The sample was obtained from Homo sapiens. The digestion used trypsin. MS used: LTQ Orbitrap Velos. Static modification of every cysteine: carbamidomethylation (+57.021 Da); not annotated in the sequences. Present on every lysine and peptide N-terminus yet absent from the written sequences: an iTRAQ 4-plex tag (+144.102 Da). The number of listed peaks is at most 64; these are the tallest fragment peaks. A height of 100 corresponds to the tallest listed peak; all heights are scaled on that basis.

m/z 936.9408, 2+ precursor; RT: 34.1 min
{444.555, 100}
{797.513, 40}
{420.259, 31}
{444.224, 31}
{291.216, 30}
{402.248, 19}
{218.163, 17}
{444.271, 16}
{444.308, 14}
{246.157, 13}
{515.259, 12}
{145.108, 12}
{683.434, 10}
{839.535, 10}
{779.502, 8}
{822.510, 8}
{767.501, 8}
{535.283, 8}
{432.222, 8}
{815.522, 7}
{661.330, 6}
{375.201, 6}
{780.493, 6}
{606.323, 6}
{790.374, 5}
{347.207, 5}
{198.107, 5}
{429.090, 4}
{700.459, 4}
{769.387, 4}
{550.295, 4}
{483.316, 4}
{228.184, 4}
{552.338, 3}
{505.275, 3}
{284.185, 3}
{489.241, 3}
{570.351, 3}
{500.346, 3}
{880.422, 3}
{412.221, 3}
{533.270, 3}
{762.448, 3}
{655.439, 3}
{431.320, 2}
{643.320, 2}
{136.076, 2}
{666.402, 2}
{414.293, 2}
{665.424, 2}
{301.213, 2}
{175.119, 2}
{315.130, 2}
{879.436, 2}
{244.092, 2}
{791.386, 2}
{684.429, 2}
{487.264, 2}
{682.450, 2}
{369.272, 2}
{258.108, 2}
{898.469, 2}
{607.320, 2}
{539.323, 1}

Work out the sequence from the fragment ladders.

Since the precursor at m/z 936.9408 has charge 2+, its neutral mass is 1871.867 Da.

y ladder, starting at 19.018 for water plus a proton, read from the C-terminus:
y1 291.216: +272.198 = K(+144.10)
y2 420.259: +129.043 = E
y3 535.283: +115.024 = D
y4 606.323: +71.040 = A
y5 769.387: +163.064 = Y
Mass difference, last y ion to MH+: 1103.49 = a gap (residues unknown)

Beginning at a proton (1.007), read the b ions from the N-terminus:
b1 246.157: +245.150 = T with the terminal +144.10
b2 375.201: +129.044 = E
b3 432.222: +57.021 = G
b4 533.270: +101.048 = T
b5 661.330: +128.060 = Q
b6 790.374: +129.044 = E

From b 790.374, y 769.387 and the neutral mass: 314.12 = perhaps Q + W (order unknown)

These steps get as far as TEGTQE{314.12}YADEK, leaving the gaps open.

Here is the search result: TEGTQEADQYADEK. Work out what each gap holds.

- ADQ: calculated 314.123, observed 314.12
Whole peptide: calculated 1871.863 Da, measured 1871.867.

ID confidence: confident
Fragment assignments:
* 136.076 = imm Y
* 145.108 = whole tag
* 218.163 = a1
* 246.157 = b1
* 291.216 = y1
* 315.130 = int(ADQ)
* 347.207 = a2
* 375.201 = b2
* 402.248 = y2-H2O
* 420.259 = y2
* 432.222 = b3
* 505.275 = a4
* 515.259 = b4-H2O
* 533.270 = b4
* 535.283 = y3
* 606.323 = y4
* 607.320 = y4 isotope
* 643.320 = b5-H2O
* 661.330 = b5
* 769.387 = y5
* 790.374 = b6
* 791.386 = b6 isotope
* 879.436 = y6-H2O
* 880.422 = y6-NH3